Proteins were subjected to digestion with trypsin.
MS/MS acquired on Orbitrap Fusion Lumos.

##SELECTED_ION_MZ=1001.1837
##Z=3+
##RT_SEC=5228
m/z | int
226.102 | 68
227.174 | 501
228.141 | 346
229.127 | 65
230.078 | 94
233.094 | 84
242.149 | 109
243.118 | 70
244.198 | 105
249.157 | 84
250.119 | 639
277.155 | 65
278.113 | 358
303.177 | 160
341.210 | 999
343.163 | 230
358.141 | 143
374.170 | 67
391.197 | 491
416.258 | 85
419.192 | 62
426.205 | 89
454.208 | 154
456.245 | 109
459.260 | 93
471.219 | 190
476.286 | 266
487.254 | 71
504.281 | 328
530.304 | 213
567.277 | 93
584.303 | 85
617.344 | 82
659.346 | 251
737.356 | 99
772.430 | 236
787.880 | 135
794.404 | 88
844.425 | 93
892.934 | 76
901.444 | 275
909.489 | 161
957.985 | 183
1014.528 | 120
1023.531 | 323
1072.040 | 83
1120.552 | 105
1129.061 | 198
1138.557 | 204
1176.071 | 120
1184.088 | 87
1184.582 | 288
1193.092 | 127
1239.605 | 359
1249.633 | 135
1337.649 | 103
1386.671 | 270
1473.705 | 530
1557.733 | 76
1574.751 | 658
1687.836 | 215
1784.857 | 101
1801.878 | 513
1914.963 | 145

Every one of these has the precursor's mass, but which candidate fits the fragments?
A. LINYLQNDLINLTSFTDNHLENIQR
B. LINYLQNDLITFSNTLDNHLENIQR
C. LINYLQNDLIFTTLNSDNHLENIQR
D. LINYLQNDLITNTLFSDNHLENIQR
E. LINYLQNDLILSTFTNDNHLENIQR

LINYLQNDLINLTSFTDNHLENIQR, labeled A. Totals of matched b and y ions: 27 for A, 19 for B, 19 for C, 19 for D and 19 for E.

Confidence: 99%
Peak identities:
303.18: y2
416.26: y3
530.30: y4
659.35: y5
772.43: y6
909.49: y7
1023.53: y8
1138.56: y9
1239.61: y10
1386.67: y11
1473.71: y12
737.36: y12(2+)
1574.75: y13
787.88: y13(2+)
1687.84: y14
844.43: y14(2+)
1801.88: y15
901.44: y15(2+)
1914.96: y16
957.99: y16(2+)
1014.53: y17(2+)
1072.04: y18(2+)
1129.06: y19(2+)
1193.09: y20(2+)
1249.63: y21(2+)
227.17: b2
504.28: b4
1120.55: y9-H2O
1557.73: y13-NH3
1784.86: y15-NH3
892.93: y15-NH3(2+)
1184.09: y20-H2O(2+)
1184.58: y20-NH3(2+)
487.25: b4-NH3
476.29: a4
230.08: internal ND
242.15: internal LQ
249.16: internal YL-CO
250.12: internal NY-CO
277.16: internal YL
278.11: internal NY
343.16: internal NDL
391.20: internal INY
456.25: internal NDLI
471.22: internal LQND